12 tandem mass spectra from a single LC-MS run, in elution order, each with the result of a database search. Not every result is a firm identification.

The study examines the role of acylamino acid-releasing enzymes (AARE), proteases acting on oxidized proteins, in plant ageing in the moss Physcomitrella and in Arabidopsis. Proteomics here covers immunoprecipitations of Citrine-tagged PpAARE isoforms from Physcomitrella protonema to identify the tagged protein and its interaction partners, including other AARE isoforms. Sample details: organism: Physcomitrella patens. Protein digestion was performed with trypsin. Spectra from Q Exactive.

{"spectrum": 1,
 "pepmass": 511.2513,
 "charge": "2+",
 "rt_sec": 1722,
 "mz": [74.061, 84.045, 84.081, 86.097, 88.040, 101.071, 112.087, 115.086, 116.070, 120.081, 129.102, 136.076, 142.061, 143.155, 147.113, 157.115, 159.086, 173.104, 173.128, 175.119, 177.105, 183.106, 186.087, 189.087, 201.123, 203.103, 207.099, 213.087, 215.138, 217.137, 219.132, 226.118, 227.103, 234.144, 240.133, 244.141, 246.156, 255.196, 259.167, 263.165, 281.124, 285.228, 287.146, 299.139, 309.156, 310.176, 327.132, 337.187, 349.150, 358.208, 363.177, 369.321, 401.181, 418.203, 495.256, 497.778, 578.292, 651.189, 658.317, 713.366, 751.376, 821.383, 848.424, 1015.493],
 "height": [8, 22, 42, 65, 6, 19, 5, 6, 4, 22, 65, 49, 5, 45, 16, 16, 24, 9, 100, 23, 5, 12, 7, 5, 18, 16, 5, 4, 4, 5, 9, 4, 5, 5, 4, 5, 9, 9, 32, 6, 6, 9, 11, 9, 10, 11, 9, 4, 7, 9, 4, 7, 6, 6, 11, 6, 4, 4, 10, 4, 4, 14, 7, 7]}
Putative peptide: TVYYGQYK
Confidence: almost certain
Alternatives: nothing close
Elemental formula: C49H68N10O14
Bonds covered: 5 of 7
Stretches of unproven order: T1-V2, G5-Q6
Matched peaks: 74.06 a1; 84.05 imm Q-NH3; 84.08 imm K-NH3; 101.07 imm Q; 129.10 y1-H2O; 136.08 imm Y; 147.11 y1; 173.13 a2; 201.12 b2; 310.18 y2; 349.15 int YGQ; 495.26 y4; 658.32 y5; 821.38 y6

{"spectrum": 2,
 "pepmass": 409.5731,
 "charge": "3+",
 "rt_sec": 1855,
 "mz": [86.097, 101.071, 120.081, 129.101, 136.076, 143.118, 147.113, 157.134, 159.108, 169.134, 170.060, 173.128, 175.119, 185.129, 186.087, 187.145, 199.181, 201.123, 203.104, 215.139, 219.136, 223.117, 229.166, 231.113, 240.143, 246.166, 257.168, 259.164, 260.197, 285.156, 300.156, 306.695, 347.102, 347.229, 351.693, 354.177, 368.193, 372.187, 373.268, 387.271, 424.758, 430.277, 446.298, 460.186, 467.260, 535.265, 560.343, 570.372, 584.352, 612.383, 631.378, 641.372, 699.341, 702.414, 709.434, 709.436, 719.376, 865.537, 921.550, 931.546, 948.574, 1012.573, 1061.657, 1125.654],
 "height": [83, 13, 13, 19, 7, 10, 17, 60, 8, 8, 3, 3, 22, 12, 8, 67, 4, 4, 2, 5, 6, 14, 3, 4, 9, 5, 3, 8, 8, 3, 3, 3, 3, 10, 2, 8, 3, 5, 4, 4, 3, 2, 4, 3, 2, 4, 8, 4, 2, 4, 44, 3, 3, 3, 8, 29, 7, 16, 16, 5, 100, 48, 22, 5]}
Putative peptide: TIM(+15.99)RPPQVLR
Confidence: almost certain
Alternatives: nothing close
Elemental formula: C53H95N17O14S
Bonds covered: 7 of 9
Stretches of unproven order: P6-Q7, V8-L9
Matched peaks: 86.10 imm L/I; 101.07 imm Q; 175.12 y1; 187.15 a2; 215.14 b2; 306.70 y5^2; 387.27 y3; 424.76 y7-NH3^2; 612.38 y5; 709.44 y6; 865.54 y7; 948.57 y8-CH4SO; 1012.57 y8; 1061.66 y9-CH4SO; 1125.65 y9

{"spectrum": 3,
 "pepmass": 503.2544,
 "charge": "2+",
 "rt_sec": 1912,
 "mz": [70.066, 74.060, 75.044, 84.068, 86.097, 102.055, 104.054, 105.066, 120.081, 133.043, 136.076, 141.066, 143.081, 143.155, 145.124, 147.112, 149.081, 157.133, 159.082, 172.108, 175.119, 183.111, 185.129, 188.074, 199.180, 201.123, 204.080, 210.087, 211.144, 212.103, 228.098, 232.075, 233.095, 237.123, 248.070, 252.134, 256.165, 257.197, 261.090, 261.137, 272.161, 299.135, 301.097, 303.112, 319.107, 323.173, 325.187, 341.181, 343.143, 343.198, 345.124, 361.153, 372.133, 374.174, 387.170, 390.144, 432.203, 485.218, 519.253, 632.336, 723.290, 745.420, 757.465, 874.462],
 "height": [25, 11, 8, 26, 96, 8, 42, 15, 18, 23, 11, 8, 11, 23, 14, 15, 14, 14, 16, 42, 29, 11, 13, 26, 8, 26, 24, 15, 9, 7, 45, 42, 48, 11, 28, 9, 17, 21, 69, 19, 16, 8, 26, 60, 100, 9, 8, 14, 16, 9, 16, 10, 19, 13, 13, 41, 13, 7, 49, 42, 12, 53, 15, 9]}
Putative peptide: MELLSQER
Confidence: almost certain
Alternatives: nothing close
Elemental formula: C41H72N12O15S
Bonds covered: 5 of 7
Stretches of unproven order: S5-E7
Matched peaks: 86.10 imm L/I; 102.06 imm E; 104.05 imm M; 175.12 y1; 233.10 a2; 261.09 b2; 374.17 b3; 519.25 y4; 632.34 y5; 745.42 y6; 874.46 y7

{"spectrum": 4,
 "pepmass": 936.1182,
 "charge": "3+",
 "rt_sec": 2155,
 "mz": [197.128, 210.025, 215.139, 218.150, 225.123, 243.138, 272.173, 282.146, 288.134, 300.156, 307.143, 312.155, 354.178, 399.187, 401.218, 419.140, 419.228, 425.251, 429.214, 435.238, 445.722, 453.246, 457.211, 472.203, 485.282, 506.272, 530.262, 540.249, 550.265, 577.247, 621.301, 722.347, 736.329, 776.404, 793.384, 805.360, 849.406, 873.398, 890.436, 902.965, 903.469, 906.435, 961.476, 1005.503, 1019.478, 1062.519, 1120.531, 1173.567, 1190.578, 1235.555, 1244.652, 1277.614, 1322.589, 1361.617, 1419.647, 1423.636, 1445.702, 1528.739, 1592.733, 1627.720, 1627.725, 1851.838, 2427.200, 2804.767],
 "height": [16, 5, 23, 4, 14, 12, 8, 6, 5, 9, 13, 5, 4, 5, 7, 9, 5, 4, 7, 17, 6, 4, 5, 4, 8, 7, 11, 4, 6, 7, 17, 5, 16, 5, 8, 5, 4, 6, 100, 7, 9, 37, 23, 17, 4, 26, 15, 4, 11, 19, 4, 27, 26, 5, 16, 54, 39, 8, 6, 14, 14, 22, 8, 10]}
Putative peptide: ISDPVMETVNKM(+15.99)PASQTAPASEYAPR
Confidence: more likely than not
Alternatives: ISDPVM(+15.99)ETVNKMPASQTAPASEYAPR, less likely
Matched peaks for the first candidate: 272.17 y2; 312.16 int DPV; 399.19 int SDPV; 445.72 y8^2; 457.21 int PVME; 506.27 y4; 722.35 y6; 793.38 y7; 873.40 b8; 890.44 y8; 961.48 y9; 1062.52 y10; 1190.58 y11; 1277.61 y12; 1445.70 y14; 1528.74 y15-CH4SO; 1592.73 y15; 2427.20 y23-CH4SO

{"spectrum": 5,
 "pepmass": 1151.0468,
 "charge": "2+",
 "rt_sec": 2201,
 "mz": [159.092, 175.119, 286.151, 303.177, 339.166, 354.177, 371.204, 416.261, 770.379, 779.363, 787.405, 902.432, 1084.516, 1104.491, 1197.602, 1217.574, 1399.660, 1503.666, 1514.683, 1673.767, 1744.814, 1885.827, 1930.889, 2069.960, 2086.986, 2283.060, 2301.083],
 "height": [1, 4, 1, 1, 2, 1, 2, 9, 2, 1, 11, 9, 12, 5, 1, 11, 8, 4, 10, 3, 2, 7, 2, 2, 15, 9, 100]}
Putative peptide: VDRWAGLGNDISDDQQDIQR
Confidence: almost certain
Alternatives: nothing close
Elemental formula: C95H149N31O36
Bonds covered: 12 of 19
Stretches of unproven order: V1-D2, G6-L7, G8-D10, S12-D13, Q15-D17
Matched peaks: 159.09 imm W; 175.12 y1; 286.15 y2-NH3; 303.18 y2; 354.18 b3-NH3; 371.20 b3; 416.26 y3; 770.38 y6-NH3; 787.41 y6; 902.43 y7; 1084.52 b10; 1104.49 y9; 1197.60 b11; 1217.57 y10; 1399.66 b13; 1503.67 y13; 1514.68 b14; 1673.77 y15; 1744.81 y16; 1885.83 b17; 1930.89 y17; 2069.96 y18-NH3; 2086.99 y18; 2301.08 p

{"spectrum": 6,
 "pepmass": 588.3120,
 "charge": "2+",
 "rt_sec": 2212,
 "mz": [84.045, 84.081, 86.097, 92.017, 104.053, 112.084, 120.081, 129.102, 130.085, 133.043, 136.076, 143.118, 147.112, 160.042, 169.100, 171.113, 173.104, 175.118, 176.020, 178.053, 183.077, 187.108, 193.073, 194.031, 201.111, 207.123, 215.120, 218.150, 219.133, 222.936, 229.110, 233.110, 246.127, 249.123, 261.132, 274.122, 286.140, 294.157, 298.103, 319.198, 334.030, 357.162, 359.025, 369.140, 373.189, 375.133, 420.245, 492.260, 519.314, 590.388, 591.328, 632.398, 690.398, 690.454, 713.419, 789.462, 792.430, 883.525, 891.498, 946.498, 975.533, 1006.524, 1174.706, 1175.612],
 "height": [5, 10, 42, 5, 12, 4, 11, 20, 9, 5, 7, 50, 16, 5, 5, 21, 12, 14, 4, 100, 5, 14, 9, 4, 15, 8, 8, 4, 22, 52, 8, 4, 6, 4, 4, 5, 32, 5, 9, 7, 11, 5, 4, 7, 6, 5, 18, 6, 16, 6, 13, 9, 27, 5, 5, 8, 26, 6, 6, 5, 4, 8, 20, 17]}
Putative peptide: EADAVVVSMVR
Confidence: highly likely
Alternatives: nothing close
Elemental formula: C49H86N14O17S
Bonds covered: 6 of 10
Stretches of unproven order: E1-A2, D3-A4, S8-V10
Matched peaks: 84.05 imm E-H2O; 104.05 imm M; 175.12 y1; 183.08 b2-H2O; 298.10 b3-H2O; 369.14 b4-H2O; 492.26 y4; 591.33 y5; 690.40 y6; 789.46 y7; 975.53 y9; 1175.61 p
Probable second peptide in the scan: GLDVC(+57.02)IVTTAK/2 at m/z 588.82, with 147.11 y1; 171.11 b2; 218.15 y2; 286.14 b3; 319.20 y3; 420.25 y4; 519.31 y5; 632.40 y6; 792.43 y7; 891.50 y8; 1006.52 y9

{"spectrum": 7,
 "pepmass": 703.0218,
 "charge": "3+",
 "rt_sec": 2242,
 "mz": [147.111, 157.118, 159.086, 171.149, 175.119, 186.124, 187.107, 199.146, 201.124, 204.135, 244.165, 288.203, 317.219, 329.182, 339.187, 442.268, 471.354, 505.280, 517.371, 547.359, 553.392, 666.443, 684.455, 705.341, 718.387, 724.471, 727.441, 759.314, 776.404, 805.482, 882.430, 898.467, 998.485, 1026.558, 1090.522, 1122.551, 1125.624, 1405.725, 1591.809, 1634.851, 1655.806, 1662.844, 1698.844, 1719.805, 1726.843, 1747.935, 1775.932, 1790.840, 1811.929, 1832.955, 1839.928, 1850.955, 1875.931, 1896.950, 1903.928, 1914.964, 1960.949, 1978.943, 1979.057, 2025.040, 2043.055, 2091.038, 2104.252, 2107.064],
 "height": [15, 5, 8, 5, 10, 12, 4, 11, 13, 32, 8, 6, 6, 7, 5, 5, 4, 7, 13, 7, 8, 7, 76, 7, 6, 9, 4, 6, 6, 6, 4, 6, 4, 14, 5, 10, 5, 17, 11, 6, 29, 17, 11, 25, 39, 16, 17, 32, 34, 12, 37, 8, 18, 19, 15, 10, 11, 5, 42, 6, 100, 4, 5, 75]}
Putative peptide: (+42.01)-M(+15.99)DRISETVM(+15.99)SRPLEAIGK
Confidence: highly likely
Alternatives: nothing close
Elemental formula: C87H151N25O31S2
Bonds covered: 6 of 17
Stretches of unproven order: M1-S10, P12-E14
Matched peaks: 147.11 y1; 186.12 y2-H2O; 187.11 y2-NH3; 204.14 y2; 317.22 y3; 442.27 y8^2; 727.44 y7; 1655.81 b14-CH4SO; 1719.81 b14; 1726.84 b15-CH4SO; 1790.84 b15; 1839.93 b16-CH4SO; 1875.93 a16; 1896.95 b17-CH4SO; 1903.93 b16; 1960.95 b17; 2107.06 p

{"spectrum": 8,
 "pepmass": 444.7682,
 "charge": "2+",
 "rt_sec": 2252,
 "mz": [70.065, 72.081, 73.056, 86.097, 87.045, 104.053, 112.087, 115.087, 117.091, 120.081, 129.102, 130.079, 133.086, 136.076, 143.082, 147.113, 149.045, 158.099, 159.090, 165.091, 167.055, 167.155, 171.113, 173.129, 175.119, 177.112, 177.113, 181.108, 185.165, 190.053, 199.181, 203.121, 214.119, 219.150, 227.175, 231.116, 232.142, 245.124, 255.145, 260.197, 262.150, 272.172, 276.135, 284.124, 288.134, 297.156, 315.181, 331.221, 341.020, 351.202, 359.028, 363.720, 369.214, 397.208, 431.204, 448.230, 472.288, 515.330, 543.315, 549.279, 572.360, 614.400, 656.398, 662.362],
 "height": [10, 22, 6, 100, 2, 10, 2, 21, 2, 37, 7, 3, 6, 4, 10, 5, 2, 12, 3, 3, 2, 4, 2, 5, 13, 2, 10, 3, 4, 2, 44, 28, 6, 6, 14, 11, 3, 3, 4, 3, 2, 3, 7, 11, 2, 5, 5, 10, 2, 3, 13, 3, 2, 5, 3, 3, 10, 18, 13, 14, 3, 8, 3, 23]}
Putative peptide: IIITWSR
Confidence: almost certain
Alternatives: nothing close
Elemental formula: C42H69N11O10
Bonds covered: 5 of 6
Stretches of unproven order: none
Matched peaks: 86.10 imm L/I; 112.09 imm R-NH3; 159.09 imm W; 175.12 y1; 199.18 a2; 227.18 b2; 245.12 y2-NH3; 262.15 y2; 431.20 y3-NH3; 448.23 y3; 549.28 y4; 662.36 y5

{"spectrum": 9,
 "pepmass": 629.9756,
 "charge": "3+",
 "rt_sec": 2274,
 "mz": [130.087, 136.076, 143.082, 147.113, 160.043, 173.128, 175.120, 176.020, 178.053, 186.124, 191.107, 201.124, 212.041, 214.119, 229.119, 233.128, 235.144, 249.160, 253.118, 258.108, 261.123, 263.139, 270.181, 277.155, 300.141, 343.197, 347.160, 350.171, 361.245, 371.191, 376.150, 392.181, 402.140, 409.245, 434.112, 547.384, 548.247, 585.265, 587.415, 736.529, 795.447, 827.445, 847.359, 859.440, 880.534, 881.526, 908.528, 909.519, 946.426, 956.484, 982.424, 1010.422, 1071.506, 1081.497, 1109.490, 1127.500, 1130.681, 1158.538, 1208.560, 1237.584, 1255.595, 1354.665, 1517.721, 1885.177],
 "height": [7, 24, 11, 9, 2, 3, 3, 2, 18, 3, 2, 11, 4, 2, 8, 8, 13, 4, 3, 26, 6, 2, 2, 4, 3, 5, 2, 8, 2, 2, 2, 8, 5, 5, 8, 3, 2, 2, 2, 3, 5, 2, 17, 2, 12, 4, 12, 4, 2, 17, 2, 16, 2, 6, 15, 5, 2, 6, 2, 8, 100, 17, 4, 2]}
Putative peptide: AADLYVPSDERFDYVK
Confidence: almost certain
Alternatives: nothing close
Elemental formula: C86H126N20O28
Bonds covered: 11 of 15
Stretches of unproven order: R11-D13, Y14-V15
Matched peaks: 130.09 y1-NH3; 136.08 imm Y; 143.08 b2; 147.11 y1; 201.12 int DL-CO; 229.12 int DL; 235.14 int YV-CO; 249.16 int LY-CO; 258.11 b3; 263.14 int YV; 277.16 int LY; 343.20 a4; 371.19 b4; 392.18 int DLY; 409.25 y3; 548.25 int DERF; 585.27 int PSDER; 827.45 y6; 956.48 y7; 1071.51 y8; 1158.54 y9; 1237.58 y10-H2O; 1255.60 y10; 1354.67 y11; 1517.72 y12

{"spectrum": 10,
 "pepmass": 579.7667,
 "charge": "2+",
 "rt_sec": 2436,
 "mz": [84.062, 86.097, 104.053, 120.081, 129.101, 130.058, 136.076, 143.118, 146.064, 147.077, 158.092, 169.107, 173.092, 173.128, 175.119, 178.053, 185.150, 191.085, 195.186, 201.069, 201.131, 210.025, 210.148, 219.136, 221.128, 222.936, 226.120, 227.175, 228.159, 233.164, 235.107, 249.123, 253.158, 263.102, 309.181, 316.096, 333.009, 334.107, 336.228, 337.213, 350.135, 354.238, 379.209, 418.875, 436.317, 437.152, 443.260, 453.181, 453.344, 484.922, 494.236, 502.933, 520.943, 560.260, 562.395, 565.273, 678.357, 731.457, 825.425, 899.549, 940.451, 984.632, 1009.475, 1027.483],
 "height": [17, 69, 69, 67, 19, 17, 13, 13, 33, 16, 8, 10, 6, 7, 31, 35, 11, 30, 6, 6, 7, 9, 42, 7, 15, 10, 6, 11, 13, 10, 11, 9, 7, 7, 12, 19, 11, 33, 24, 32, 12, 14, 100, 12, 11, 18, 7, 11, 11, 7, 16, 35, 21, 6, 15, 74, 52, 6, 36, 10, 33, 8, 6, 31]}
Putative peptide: MSDFLADGFR
Confidence: almost certain
Alternatives: nothing close
Elemental formula: C51H75N13O16S
Bonds covered: 8 of 9
Stretches of unproven order: G8-F9
Matched peaks: 86.10 imm L/I; 104.05 imm M; 120.08 imm F; 158.09 y1-NH3; 175.12 y1; 191.09 a2; 201.07 b2-H2O; 235.11 int DF-CO; 263.10 int DF; 316.10 b3-H2O; 334.11 b3; 350.14 int SDF; 379.21 y3; 494.24 y4; 565.27 y5; 678.36 y6; 825.43 y7; 940.45 y8; 1009.48 y9-H2O; 1027.48 y9

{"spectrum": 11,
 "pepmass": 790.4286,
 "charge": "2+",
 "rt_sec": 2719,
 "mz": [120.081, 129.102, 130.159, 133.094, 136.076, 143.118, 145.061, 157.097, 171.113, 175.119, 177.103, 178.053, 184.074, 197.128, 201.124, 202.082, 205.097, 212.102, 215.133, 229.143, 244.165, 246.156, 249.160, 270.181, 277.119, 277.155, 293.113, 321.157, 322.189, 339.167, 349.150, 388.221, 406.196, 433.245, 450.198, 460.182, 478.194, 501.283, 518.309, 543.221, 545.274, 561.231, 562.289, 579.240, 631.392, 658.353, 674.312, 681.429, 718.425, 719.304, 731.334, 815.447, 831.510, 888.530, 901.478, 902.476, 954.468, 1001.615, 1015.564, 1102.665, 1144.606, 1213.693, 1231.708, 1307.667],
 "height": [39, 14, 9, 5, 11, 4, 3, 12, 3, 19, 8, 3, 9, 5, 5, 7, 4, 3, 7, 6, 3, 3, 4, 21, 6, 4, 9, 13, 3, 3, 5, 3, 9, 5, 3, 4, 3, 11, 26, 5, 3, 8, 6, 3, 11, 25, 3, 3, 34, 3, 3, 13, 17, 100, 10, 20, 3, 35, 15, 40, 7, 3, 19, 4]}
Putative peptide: SGGFETLGLSLPVFR
Confidence: almost certain
Alternatives: nothing close
Elemental formula: C73H114N18O21
Bonds covered: 12 of 14
Stretches of unproven order: S1-G2, P12-V13
Matched peaks: 120.08 imm F; 143.12 int LG-CO; 145.06 b2; 171.11 int LG; 175.12 y1; 177.10 int GF-CO; 184.07 b3-H2O; 197.13 int PV; 201.12 int LS; 202.08 b3; 205.10 int GF; 277.12 int FE; 321.16 a4; 322.19 y2; 349.15 b4; 450.20 a5; 460.18 b5-H2O; 478.19 b5; 501.28 y4-NH3; 518.31 y4; 561.23 b6-H2O; 579.24 b6; 631.39 y5; 674.31 b7-H2O; 718.43 y6; 731.33 b8-H2O; 831.51 y7; 888.53 y8; 1001.62 y9; 1102.67 y10; 1213.69 y11-H2O; 1231.71 y11

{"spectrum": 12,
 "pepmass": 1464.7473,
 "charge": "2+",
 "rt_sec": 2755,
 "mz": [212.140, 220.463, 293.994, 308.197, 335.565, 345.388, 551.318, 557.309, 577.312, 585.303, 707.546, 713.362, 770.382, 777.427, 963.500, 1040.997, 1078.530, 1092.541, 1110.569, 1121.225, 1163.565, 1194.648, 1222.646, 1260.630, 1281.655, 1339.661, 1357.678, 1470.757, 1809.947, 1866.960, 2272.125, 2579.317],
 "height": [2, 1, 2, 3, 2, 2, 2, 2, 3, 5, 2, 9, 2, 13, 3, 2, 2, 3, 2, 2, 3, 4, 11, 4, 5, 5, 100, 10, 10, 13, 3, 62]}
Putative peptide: YSVPPIGGYQGPELLPPAEADSIASMLR
Confidence: highly likely
Alternatives: nothing close
Elemental formula: C132H206N32O41S
Bonds covered: 12 of 27
Stretches of unproven order: Y1-V3, P4-I6, G7-Q10, P12-L14, A20-D21, S22-I23, A24-R28
Matched peaks: 308.20 int PPI; 577.31 y5; 585.30 int PPIGGY; 777.43 y7; 963.50 y9; 1092.54 y10; 1163.57 y11; 1260.63 y12; 1281.66 y25-NH3^2; 1339.66 y13-H2O; 1357.68 y13; 1470.76 y14; 1809.95 y17; 1866.96 y18; 2272.13 y22; 2579.32 y25